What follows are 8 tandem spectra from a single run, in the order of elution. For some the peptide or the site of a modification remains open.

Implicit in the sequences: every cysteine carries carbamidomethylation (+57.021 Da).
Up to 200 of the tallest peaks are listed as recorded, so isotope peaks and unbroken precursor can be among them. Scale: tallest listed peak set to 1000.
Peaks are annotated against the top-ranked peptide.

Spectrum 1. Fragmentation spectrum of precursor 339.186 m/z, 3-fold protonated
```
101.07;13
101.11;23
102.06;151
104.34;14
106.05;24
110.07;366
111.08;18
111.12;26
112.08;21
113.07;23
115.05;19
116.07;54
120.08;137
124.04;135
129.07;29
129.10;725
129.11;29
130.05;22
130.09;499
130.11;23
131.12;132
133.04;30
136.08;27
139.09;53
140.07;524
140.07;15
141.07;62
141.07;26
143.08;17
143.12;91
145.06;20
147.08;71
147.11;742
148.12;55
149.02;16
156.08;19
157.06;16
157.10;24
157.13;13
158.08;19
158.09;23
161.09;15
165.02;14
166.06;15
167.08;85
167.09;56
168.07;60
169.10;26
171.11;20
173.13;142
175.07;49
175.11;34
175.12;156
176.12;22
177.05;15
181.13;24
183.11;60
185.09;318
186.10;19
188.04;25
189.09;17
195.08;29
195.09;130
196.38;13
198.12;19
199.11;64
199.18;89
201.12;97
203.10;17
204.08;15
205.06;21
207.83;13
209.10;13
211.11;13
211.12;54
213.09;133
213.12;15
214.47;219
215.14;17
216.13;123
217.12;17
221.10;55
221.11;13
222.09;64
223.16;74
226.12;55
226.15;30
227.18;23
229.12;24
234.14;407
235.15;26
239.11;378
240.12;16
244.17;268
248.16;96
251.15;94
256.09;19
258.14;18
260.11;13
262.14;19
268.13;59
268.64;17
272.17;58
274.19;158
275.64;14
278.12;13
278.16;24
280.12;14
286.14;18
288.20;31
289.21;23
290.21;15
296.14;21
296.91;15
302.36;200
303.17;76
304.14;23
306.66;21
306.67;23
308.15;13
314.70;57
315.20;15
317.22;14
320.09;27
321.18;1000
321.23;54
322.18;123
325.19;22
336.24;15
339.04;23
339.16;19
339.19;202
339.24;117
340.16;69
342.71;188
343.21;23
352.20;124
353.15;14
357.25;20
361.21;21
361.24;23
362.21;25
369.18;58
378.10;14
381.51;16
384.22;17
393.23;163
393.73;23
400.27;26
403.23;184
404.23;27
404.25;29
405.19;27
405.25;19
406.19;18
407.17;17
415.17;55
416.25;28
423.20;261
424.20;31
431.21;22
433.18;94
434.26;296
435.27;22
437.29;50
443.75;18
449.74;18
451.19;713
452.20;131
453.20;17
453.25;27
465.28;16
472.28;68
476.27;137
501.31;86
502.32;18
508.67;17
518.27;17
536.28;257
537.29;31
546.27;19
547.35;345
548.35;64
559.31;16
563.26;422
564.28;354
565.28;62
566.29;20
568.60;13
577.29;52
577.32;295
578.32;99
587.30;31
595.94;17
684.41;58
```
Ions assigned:
ion	m/z
y1 +K	147.11
y2 +S	234.14
y3 +S	321.18
y3++	161.09
y4 +I	434.26
y5 +I	547.35
y6 +H	684.41
y6++	342.71
y7++ +T	393.23
y8++ +T	443.75
y1-H2O	129.10
y1-NH3	130.09
y2-H2O	216.13
y2-NH3	217.12
y3-H2O	303.17
y4-H2O	416.25
y7-H2O++	384.22
b2-H2O	213.09
b4-H2O	451.19
b5-H2O	564.28
a1	102.06
a2	203.10
precursor+++	339.19
internal SS-CO	147.08
internal SS-H2O	157.06
internal IS-CO	173.13
internal SS	175.07
internal IS-H2O	183.11
internal II-CO	199.18
internal IS	201.12
internal TH-CO	211.12
internal TH-H2O	221.10
internal HI-CO	223.16
internal II	227.18
internal TH	239.11
internal HI	251.15
internal TTH	340.16
internal THI	352.20
internal TTHI	453.25
internal THII	465.28
immonium K	101.11
immonium H	110.07
immonium H M+1	111.08
y1 M+1	148.12
y2 M+1	235.15
internal TH M+1	240.12
y3 M+1	322.18
y6++ M+1	343.21
y7++ M+1	393.73
y4 M+1	435.27
b4-H2O M+1	452.20
b4-H2O M+2	453.20
y5 M+1	548.35
b5-H2O M+1	565.28
b5-H2O M+2	566.29
First choice: ETTHIISSK
Probability: 99%
Could also be: none close
Calculated mass: 1014.5346 Da | Neutral mass: 1014.536 Da

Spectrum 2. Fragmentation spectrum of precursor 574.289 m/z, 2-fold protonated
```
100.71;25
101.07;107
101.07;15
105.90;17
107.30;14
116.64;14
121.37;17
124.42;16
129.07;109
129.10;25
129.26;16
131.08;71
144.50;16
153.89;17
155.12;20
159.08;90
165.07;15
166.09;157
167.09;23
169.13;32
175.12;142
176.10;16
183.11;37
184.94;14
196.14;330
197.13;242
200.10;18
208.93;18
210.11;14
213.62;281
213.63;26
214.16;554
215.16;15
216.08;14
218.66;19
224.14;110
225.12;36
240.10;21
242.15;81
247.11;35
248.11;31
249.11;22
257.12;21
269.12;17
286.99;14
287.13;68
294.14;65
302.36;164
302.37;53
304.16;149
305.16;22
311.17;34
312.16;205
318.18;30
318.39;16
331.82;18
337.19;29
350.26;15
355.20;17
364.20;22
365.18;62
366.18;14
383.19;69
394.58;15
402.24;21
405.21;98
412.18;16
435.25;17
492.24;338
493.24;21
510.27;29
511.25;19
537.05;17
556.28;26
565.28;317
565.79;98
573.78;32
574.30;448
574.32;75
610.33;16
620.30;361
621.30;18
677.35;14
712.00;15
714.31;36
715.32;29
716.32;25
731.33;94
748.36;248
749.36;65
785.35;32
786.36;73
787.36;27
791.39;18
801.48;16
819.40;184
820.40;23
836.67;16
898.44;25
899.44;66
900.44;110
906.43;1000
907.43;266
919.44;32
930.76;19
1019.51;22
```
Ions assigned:
ion	m/z
y1 +R	175.12
y2 +E(+14.02)	318.18
y3 +S	405.21
y4 +S	492.24
y5 +Q	620.30
y6 +Q	748.36
y7 +A	819.40
y8 +S	906.43
y9 +I	1019.51
b2 +QI	242.15
y6-NH3	731.33
b2-H2O	224.14
b2-NH3	225.12
b3-H2O	311.17
b3-NH3	312.16
b4-NH3	383.19
b5-NH3	511.25
a1	101.07
a2	214.16
precursor-H2O++	565.28
internal SA-CO	131.08
internal SA	159.08
internal AQ	200.10
internal QQ	257.12
internal SAQ-H2O	269.12
internal SAQ	287.13
a2 M+1	215.16
y4 M+1	493.24
precursor-H2O++ M+1	565.79
y5 M+1	621.30
y6 M+1	749.36
y7 M+1	820.40
y8 M+1	907.43
First choice: QISAQQSSE(+14.02)R
Probability: 85%
Could also be: none close
Calculated mass: 1146.5629 Da | Neutral mass: 1146.563 Da

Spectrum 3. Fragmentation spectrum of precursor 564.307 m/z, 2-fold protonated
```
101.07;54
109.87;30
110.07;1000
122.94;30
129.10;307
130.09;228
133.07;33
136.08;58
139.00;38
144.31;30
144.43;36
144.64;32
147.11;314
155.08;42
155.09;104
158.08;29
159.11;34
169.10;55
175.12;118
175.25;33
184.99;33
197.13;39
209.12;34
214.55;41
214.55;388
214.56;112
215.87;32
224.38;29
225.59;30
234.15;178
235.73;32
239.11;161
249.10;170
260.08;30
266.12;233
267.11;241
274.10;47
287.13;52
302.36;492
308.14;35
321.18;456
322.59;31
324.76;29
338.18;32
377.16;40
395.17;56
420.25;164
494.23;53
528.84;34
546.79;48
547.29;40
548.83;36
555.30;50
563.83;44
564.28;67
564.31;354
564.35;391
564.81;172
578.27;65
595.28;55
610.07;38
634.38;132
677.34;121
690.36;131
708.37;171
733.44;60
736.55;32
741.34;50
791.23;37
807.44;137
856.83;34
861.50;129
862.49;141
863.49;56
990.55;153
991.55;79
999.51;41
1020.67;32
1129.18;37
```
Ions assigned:
ion	m/z
y1 +K	147.11
y2 +S	234.15
y3 +S	321.18
y4 +V	420.25
y6 +TL	634.38
y7 +V	733.44
y8 +Q(+0.98)	862.49
y9 +Q	990.55
b2 +HQ	266.12
b3 +Q(+0.98)	395.17
b4 +V	494.23
b5 +T	595.28
b6 +L	708.37
b7 +V	807.44
y1-H2O	129.10
y1-NH3	130.09
b2-NH3	249.10
b3-H2O	377.16
b6-H2O	690.36
precursor-H2O++	555.30
precursor++	564.31
immonium Q	101.07
immonium H	110.07
precursor++ M+1	564.81
y8 M+1	863.49
y9 M+1	991.55
First choice: HQQ(+0.98)VTLVSSK
Probability: 65%
Could also be: HQ(+0.98)QVTLVSSK [35%]
Localization is not certain.
Neutral mass: 1126.599 Da

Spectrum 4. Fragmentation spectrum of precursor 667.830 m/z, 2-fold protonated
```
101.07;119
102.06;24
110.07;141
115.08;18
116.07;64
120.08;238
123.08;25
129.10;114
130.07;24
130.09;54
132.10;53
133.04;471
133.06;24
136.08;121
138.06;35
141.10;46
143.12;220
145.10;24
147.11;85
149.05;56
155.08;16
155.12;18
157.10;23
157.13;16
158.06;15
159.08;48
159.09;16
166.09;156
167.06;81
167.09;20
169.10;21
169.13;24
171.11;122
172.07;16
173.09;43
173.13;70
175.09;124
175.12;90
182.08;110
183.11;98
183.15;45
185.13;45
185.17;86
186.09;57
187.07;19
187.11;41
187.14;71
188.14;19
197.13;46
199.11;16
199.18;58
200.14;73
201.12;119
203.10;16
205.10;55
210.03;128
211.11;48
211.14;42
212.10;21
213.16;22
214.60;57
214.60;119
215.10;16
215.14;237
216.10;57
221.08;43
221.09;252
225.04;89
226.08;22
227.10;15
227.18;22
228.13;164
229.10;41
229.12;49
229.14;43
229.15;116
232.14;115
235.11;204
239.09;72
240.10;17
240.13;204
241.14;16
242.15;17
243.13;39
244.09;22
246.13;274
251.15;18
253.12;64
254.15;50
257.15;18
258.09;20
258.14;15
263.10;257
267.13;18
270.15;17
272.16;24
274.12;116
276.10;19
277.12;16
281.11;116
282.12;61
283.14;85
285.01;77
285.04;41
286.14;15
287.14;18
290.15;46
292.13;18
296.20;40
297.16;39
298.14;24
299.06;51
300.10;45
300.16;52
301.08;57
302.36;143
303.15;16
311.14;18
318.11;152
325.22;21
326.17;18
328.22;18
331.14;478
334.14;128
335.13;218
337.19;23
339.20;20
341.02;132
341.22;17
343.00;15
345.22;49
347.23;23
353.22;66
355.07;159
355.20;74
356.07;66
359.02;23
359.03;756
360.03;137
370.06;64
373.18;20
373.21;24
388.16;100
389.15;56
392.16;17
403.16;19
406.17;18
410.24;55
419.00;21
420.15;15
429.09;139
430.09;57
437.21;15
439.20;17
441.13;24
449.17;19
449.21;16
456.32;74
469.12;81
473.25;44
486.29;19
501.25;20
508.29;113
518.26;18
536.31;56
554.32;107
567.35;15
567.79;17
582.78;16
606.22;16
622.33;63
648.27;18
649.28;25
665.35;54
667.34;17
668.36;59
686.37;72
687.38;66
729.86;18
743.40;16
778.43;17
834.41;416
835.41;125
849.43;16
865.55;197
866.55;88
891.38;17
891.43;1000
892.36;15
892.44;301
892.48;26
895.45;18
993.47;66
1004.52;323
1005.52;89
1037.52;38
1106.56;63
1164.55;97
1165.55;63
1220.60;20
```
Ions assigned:
ion	m/z
y1 +R	175.12
y2 +G	232.14
y3 +I	345.22
y4 +Y	508.29
y5 +N	622.33
y7 +PN(+0.98)	834.41
y8 +G	891.43
y9 +L	1004.52
y10 +C	1164.55
y10++	582.78
b2 +GI	171.11
b3 +C	331.14
b5 +LG	501.25
a2	143.12
a3	303.15
a5	473.25
immonium C(cam)	133.04
immonium Y	136.08
y7 M+1	835.41
y8 M+1	892.44
y9 M+1	1005.52
y10 M+1	1165.55
First choice: GICLGPN(+0.98)NYIGR
Probability: 90%
Could also be: GICLGPNN(+0.98)YIGR [5%]
Localization is not certain.
Calculated mass: 1333.6449 Da | Neutral mass: 1333.645 Da

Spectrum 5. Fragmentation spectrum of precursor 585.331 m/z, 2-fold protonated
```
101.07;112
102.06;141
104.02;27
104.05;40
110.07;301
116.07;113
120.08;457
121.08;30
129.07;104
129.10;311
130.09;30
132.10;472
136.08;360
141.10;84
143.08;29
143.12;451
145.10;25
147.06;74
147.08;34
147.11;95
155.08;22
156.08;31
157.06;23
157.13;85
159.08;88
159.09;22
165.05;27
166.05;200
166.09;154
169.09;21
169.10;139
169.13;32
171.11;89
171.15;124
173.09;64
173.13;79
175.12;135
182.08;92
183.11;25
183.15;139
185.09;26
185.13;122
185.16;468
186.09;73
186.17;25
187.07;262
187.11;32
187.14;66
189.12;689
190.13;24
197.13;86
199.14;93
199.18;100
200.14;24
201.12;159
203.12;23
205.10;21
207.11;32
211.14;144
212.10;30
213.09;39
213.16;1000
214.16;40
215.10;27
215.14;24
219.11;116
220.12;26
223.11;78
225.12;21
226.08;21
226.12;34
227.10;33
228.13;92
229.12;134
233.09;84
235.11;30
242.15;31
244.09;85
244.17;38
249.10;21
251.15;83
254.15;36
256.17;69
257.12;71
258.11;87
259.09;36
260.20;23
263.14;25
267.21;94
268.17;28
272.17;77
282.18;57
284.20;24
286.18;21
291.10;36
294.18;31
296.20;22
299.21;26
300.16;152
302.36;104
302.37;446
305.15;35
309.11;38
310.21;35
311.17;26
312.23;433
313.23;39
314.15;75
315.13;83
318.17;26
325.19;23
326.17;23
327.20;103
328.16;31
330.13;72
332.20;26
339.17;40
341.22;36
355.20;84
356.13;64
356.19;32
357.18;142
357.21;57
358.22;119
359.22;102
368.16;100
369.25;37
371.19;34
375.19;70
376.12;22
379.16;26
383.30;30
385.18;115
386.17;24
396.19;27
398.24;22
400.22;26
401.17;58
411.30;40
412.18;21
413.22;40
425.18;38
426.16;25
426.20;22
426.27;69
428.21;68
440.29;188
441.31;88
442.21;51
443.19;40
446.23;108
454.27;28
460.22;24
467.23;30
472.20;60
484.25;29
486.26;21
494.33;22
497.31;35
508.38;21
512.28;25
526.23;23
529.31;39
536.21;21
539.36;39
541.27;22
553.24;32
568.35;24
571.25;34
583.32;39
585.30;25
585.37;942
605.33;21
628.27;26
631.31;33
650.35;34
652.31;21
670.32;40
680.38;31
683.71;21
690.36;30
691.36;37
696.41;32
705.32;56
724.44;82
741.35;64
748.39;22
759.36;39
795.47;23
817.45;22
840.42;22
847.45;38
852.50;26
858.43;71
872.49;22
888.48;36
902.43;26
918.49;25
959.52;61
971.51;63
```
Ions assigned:
ion	m/z
y1 +L	132.10
y2 +G	189.12
y3 +E	318.17
y4 +G	375.19
y5 +A	446.23
y7 +GQ	631.31
y9 +GA	759.36
y10 +V	858.43
b2 +VL	213.16
b3 +V	312.23
b4 +V	411.30
b6 +GA	539.36
b8 +GQ	724.44
b9 +A	795.47
b10 +G	852.50
y2-H2O	171.11
y3-H2O	300.16
y4-H2O	357.18
y5-H2O	428.21
y9-H2O	741.35
y10-H2O	840.42
a2	185.16
a4	383.30
internal GAG	186.09
internal GEG-H2O	226.08
internal VGA	228.13
internal GEG	244.09
internal VVG	256.17
internal AGQ	257.12
internal AGE	258.11
internal GAGQ	314.15
internal AGEG	315.13
internal VVGA	327.20
internal AGQA	328.16
internal LVVG	369.25
internal QAGE	386.17
immonium Q	101.07
immonium E	102.06
a2 M+1	186.17
y2 M+1	190.13
b2 M+1	214.16
b3 M+1	313.23
First choice: VLVVGAGQAGEGL
Probability: 99%
Could also be: none close
Calculated mass: 1168.6452 Da | Neutral mass: 1168.647 Da

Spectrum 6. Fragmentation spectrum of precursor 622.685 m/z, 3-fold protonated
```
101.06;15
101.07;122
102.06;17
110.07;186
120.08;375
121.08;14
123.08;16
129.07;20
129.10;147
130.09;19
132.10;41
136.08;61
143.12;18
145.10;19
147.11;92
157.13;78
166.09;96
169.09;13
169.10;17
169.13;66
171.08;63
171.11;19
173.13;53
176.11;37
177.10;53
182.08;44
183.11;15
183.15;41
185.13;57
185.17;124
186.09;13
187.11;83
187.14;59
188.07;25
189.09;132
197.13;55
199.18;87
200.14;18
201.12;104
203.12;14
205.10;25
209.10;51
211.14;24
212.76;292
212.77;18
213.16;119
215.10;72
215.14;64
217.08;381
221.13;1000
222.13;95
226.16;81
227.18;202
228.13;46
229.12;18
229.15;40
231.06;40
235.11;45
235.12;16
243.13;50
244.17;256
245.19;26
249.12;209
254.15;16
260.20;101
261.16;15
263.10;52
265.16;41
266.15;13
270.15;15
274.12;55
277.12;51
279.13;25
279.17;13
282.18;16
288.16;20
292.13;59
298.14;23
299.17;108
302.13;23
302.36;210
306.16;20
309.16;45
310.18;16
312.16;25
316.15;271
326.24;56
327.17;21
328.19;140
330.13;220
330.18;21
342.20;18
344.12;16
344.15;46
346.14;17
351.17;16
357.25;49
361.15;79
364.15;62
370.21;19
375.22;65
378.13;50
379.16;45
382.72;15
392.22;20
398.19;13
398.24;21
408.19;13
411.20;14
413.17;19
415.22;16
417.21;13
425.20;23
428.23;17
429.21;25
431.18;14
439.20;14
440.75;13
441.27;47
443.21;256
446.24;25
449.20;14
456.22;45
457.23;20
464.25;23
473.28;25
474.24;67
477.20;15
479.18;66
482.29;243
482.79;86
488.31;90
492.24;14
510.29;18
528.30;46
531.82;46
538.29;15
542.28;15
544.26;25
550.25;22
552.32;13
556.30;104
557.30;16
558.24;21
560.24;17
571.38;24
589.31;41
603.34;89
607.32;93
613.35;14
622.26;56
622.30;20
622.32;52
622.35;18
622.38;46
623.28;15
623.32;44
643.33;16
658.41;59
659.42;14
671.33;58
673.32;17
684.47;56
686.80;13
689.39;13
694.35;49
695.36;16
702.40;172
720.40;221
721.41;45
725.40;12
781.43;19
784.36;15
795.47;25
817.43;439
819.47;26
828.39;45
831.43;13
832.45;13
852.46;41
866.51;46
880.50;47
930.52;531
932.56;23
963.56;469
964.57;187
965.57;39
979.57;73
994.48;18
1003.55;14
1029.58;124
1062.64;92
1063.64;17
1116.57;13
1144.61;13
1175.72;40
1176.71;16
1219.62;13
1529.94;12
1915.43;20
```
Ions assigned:
ion	m/z
y1 +K	147.11
y2 +P	244.17
y3 +L	357.25
y5 +TI	571.38
y6 +S	658.41
y7 +H	795.47
y7++	398.24
y8 +A	866.51
y9 +P	963.56
y9++	482.29
y10 +V	1062.64
y10++	531.82
y11 +L	1175.72
b2 +TF	249.12
b3 +D	364.15
b4 +D	479.18
y1-H2O	129.10
y1-NH3	130.09
y2-H2O	226.16
y9-H2O++	473.28
b3-H2O	346.14
b5-H2O	560.24
b6-H2O	673.32
a2	221.13
internal PAH	306.16
internal VLL	326.24
internal DVL	328.19
internal DDV	330.13
internal FDD	378.13
internal DVLL	441.27
internal DDVL	443.21
internal FDDV	477.20
internal PAHSTI	607.32
immonium H	110.07
immonium F	120.08
immonium F M+1	121.08
a2 M+1	222.13
y9++ M+1	482.79
y6 M+1	659.42
y9 M+1	964.57
y9 M+2	965.57
y10 M+1	1063.64
y11 M+1	1176.71
First choice: TFDDVLLVPAHSTILPK
Probability: 99%
Could also be: none close
Calculated mass: 1865.0299 Da | Neutral mass: 1865.033 Da

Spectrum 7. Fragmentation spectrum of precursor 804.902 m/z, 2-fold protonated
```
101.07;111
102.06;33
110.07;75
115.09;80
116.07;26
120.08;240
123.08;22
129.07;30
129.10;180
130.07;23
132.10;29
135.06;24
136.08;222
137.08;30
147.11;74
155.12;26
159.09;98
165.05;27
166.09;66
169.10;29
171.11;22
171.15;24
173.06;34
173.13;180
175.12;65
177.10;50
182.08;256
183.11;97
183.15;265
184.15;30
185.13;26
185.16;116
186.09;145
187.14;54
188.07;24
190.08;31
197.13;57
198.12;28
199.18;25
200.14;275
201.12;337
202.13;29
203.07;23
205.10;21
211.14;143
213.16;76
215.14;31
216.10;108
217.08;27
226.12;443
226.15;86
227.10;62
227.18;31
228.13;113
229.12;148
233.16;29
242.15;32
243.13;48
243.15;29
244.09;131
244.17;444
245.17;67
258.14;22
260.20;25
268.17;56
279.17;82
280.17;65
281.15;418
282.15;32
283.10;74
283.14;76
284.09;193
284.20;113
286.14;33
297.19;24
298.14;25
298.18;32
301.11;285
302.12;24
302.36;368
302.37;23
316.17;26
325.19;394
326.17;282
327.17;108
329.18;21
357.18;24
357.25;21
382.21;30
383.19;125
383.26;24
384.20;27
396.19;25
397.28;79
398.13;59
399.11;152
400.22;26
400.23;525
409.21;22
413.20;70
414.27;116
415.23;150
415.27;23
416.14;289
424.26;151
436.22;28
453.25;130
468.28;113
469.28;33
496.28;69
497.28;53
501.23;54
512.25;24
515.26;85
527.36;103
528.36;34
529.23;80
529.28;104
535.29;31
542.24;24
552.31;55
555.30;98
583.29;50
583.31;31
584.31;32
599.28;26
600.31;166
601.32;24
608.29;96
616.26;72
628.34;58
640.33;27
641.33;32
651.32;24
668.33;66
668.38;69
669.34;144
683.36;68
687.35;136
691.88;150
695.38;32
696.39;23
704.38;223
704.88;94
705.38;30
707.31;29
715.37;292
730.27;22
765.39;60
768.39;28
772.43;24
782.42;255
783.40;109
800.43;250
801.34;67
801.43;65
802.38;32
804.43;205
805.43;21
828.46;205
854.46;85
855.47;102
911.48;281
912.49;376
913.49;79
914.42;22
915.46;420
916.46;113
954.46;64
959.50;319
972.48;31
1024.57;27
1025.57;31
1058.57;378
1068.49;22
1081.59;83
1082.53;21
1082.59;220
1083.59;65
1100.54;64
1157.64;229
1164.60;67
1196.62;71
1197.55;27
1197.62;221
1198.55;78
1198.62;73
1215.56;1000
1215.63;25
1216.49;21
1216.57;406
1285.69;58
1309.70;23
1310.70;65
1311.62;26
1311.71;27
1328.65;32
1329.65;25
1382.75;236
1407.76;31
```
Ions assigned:
ion	m/z
y1 +Y	182.08
y2 +V	281.15
b3 +FPA	316.17
b4 +V	415.23
b5 +N	529.28
b6 +A	600.31
b7 +S	687.35
b8 +I	800.43
b9 +D	915.46
b10 +G	972.48
b11 +Q	1100.54
b12 +D	1215.56
b13 +I	1328.65
b5-NH3	512.25
b6-NH3	583.29
b7-H2O	669.34
b8-H2O	782.42
b8-NH3	783.40
b10-H2O	954.46
b11-H2O	1082.53
b12-H2O	1197.55
b12-NH3	1198.55
b13-NH3	1311.62
a8	772.43
internal PAV	268.17
internal IDG	286.14
internal DGQ	301.11
internal QDI	357.18
internal PAVN	382.21
internal DGQD	416.14
internal PAVNA	453.25
immonium Q	101.07
immonium F	120.08
immonium Y	136.08
immonium Y M+1	137.08
y2 M+1	282.15
internal DGQ M+1	302.12
b6 M+1	601.32
b8 M+1	801.43
b9 M+1	916.46
b12 M+1	1216.57
b13 M+1	1329.65
First choice: FPAVNASIDGQDIVY
Probability: 99%
Could also be: none close
Calculated mass: 1607.7831 Da | Neutral mass: 1607.789 Da

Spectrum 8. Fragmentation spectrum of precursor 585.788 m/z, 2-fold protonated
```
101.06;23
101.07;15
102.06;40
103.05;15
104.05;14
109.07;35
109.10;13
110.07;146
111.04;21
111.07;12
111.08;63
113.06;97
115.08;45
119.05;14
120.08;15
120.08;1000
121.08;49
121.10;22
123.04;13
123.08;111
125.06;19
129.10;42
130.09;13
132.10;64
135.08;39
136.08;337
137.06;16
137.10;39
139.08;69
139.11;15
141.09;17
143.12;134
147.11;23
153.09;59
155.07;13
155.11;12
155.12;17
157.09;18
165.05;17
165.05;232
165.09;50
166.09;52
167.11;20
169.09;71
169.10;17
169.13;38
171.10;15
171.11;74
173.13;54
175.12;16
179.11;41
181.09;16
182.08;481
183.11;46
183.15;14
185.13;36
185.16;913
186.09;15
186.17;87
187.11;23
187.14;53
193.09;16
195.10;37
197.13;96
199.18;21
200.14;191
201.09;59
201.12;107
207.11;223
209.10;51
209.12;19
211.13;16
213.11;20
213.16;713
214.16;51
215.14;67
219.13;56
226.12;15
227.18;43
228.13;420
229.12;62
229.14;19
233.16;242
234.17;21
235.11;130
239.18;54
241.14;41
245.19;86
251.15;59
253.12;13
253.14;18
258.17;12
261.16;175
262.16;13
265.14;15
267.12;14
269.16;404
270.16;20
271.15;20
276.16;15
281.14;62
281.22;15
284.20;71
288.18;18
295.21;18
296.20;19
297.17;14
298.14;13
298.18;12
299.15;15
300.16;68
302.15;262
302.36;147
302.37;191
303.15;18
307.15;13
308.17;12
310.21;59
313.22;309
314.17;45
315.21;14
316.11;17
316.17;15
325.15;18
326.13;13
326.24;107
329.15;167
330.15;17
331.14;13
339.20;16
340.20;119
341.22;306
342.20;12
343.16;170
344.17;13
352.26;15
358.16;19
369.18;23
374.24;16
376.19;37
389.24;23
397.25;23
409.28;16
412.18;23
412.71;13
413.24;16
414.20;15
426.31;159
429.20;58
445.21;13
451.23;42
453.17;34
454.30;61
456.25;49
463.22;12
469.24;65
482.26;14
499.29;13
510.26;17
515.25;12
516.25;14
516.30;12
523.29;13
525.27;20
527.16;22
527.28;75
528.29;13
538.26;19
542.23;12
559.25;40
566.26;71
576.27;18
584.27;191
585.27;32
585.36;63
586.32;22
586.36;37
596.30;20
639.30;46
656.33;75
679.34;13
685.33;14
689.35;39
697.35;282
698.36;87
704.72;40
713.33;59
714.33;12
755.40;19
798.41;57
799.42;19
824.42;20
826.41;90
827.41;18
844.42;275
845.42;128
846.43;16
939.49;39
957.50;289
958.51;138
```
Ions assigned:
ion	m/z
y1 +Y	182.08
y2 +F	329.15
y4 +VS	515.25
b2 +NL	228.13
b3 +D	343.16
b4 +I	456.25
b5 +A	527.28
b6 +E	656.33
b7 +V	755.40
b3-H2O	325.15
b3-NH3	326.13
b5-NH3	510.26
b6-NH3	639.30
b8-H2O	824.42
a2	200.14
a5	499.29
internal DIA	300.16
internal IAE	314.17
internal LDI	342.20
internal LDIA	413.24
internal DIAE	429.20
internal EVSF	463.22
immonium E	102.06
immonium F	120.08
immonium Y	136.08
immonium F M+1	121.08
b2 M+1	229.14
y2 M+1	330.15
b3 M+1	344.17
b5 M+1	528.29
First choice: NLDIAEVSFY
Probability: 99%
Could also be: none close
Calculated mass: 1169.5605 Da | Neutral mass: 1169.561 Da

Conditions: Origin (species): Legionella pneumophila. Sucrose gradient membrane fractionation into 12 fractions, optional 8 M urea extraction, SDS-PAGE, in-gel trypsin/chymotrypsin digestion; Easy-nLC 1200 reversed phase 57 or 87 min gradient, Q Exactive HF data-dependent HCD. For digestion, trypsin was used. The fragments were produced by HCD.